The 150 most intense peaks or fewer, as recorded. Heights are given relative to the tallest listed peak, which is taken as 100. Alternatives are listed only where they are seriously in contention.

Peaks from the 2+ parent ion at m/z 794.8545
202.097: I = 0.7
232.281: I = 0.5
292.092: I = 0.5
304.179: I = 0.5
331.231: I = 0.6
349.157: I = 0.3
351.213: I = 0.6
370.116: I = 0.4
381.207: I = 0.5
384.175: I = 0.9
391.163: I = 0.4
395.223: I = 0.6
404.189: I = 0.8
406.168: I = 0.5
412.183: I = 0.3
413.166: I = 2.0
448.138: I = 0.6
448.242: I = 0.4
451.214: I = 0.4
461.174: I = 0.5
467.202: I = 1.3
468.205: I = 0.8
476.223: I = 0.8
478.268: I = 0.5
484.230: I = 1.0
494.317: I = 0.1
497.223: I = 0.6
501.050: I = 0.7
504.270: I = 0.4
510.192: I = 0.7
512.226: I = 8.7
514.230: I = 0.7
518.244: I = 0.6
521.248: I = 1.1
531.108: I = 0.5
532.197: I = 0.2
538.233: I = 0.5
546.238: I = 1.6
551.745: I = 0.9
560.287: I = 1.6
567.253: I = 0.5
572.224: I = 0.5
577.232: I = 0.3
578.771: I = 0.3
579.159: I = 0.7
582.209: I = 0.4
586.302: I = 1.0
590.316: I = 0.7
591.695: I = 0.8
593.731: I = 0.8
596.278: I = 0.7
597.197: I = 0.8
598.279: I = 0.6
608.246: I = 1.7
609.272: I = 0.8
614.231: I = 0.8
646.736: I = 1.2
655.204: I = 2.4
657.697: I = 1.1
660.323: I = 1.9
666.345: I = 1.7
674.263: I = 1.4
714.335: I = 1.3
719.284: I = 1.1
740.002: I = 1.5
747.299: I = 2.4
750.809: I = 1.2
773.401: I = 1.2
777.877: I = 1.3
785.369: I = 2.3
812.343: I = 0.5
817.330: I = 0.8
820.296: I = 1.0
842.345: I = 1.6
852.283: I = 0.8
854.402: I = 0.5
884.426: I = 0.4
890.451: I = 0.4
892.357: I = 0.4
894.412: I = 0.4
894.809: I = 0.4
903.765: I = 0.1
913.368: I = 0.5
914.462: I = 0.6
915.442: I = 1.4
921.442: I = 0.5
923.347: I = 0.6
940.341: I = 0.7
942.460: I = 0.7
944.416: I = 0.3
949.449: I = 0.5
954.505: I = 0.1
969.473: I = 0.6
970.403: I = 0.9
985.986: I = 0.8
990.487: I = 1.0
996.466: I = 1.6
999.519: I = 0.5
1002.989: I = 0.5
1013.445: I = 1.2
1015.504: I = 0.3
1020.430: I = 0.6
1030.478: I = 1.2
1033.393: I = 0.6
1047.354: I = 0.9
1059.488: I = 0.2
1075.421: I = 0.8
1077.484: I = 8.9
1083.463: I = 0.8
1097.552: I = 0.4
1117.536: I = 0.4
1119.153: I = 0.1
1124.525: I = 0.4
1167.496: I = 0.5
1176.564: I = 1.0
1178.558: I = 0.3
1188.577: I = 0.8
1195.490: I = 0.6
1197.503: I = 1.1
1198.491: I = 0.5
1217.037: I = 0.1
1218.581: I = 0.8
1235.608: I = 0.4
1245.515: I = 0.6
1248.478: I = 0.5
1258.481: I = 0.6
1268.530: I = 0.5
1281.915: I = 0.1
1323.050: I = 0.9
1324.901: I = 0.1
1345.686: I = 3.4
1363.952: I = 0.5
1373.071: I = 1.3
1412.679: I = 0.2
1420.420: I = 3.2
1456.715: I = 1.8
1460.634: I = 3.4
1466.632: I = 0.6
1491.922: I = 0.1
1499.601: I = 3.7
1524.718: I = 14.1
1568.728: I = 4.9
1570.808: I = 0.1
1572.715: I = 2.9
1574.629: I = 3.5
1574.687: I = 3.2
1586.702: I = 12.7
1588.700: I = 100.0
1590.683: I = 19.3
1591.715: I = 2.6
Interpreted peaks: 331.231 is y3; 478.268 is y4; 1077.484 is y10; 1176.564 is y11; 1460.634 is y13; 413.166 is b4; 512.226 is b5; 609.272 is b6; 406.168 is b8++; 1258.481 is b12; 1059.488 is y10-H2O; 484.230 is a5; 1588.700 is p
Candidates: {"AGHM[Oxidation]VPSDQGDM[Oxidation]ALK": "60%"}
Measured neutral mass: 1587.694 Da

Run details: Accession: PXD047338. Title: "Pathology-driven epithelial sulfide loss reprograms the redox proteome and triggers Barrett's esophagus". Species sampled: Homo sapiens. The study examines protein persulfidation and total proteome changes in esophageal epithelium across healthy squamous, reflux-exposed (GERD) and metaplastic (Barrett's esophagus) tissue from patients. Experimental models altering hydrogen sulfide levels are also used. Sample conditions: material: esophageal biopsy. The proteins had been digested by trypsin. Spectrometer: timsTOF Pro 2.